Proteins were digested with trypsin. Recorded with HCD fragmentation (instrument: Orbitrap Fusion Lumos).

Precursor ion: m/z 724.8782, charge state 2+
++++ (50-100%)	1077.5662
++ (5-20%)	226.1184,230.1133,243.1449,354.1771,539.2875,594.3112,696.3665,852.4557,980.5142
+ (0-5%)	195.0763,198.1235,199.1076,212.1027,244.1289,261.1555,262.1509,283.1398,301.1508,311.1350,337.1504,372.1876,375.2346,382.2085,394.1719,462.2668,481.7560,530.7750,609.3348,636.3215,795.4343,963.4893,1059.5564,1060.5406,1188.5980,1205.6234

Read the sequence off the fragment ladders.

Precursor record: m/z 724.8782 | charge 2+ | neutral mass 1447.742 Da.

The y series is read from the C-terminus and starts from water plus a proton (19.018):
y2 262.1509: +243.1331 = possibly D + K, or R + S
y3 375.2346: +113.0837 = L/I
y4 462.2668: +87.0322 = S
y5 609.3348: +147.0680 = F
y6 696.3665: +87.0317 = S
y7 795.4343: +99.0678 = V
y8 852.4557: +57.0214 = G
y9 980.5142: +128.0585 = Q
y10 1077.5662: +97.0520 = P
y11 1205.6234: +128.0572 = Q
What is left from the last y ion to MH+: 243.13 = possibly D + K, or R + S

b ions: N-terminus first, starting mass one proton (1.007):
b? 244.1289: +243.1216 = possibly D + K, or R + S
b? 372.1876: +128.0587 = Q

Combined: {243.1216}QPQGVSFSL{243.1331}. These steps give only the mass of each gap. Mass does not tell L from I, so L stands for either.

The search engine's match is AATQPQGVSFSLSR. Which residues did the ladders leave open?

AAT accounts for the 243.1216 gap (calc. 243.122).
SR accounts for the 243.1331 gap (calc. 243.133).
Peptide mass: 1447.742 Da (calculated).

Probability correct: 99%
Labelled peaks:
y2	262.1509
y3	375.2346
y4	462.2668
y5	609.3348
y6	696.3665
y7	795.4343
y8	852.4557
y9	980.5142
y10	1077.5662
y10(2+)	539.2875
y11	1205.6234
b3	244.1289
b4	372.1876
y9-17	963.4893
y9-18(2+)	481.7560
y10-18	1059.5564
y10-17	1060.5406
y10-17(2+)	530.7750
y11-17	1188.5980
y11-18(2+)	594.3112
b3-18	226.1184
b4-18	354.1771
internal TQ-18	212.1027
internal TQ	230.1133
internal PQG	283.1398
internal ATQ	301.1508
internal PQGV	382.2085